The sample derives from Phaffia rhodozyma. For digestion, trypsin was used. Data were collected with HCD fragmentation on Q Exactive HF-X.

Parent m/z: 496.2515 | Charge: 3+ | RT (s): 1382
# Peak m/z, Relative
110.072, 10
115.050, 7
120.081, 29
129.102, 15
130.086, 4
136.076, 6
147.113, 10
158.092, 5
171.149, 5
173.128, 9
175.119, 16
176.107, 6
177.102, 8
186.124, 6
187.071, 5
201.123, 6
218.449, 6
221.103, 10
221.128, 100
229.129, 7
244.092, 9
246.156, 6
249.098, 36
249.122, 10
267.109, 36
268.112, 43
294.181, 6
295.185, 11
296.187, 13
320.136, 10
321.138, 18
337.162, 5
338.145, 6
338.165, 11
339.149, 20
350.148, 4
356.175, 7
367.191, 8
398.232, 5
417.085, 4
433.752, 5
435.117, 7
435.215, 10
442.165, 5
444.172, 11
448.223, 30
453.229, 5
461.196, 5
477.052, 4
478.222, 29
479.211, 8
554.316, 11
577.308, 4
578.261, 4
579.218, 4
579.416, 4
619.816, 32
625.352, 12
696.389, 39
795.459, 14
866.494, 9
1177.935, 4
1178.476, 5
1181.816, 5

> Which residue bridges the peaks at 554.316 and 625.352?
The spacing of 71.036 matches alanine (A), whose residue mass is 71.037.

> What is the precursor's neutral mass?
From (m/z − 1.00728) × 3 we get 1485.733 Da.

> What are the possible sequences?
{"TFGGEEAVAAHNKR": "99%"}

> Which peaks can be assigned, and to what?
110.07  imm H
120.08  imm F
158.09  y1-NH3
175.12  y1
221.13  a2
244.09  internal GGE
249.12  b2
398.23  y7++
433.75  y8++
554.32  y4
619.82  y12++
625.35  y5
696.39  y6
795.46  y7
866.49  y8

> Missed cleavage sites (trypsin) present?
Missed after K13; count 1.

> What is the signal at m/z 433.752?
The signal at m/z 433.752 corresponds to y8++, namely the last 8 residues (AVAAHNKR), charge 2+.

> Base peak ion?
The peak at m/z 221.128 belongs to a2, i.e. the first 2 residues (TF), charge 1+, minus CO.

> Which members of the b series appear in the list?
b2.